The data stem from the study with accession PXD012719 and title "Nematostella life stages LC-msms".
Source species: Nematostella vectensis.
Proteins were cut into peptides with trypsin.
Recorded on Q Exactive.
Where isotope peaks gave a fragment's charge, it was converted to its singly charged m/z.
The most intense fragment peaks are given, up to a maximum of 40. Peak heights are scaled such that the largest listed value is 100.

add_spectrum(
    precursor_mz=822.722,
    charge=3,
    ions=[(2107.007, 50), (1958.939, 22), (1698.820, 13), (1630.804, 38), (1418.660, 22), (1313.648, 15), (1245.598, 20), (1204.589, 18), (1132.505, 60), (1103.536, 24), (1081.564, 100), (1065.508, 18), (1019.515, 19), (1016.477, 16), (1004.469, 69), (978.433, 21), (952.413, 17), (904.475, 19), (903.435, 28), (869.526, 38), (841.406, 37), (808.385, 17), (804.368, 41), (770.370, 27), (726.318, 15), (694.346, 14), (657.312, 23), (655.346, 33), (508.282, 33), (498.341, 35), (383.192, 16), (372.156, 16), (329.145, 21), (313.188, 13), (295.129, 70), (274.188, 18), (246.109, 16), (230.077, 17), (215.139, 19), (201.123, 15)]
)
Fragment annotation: 215.14 a2, 372.16 b3-18, 383.19 internal GPVE, 655.35 y5, 770.37 y6, 841.41 y7, 1004.47 y8, 1103.54 y9, 1204.59 y10
Possible peptides: {"EIM(ox)TNGPVEGAFTVYADFPTYK": 0.90}
Modifications: oxidation on M3 | Elemental formula: C113H164N24O36S | Theoretical neutral mass: 2465.1461 Da | Matched intensity: 23% | Bond coverage: 6 of 21 | From protein: Peptidase C1A papain C-terminal domain-containing protein (NEMVEDRAFT_v1g191860, A7SNX0) | Measured neutral mass: 2465.144 Da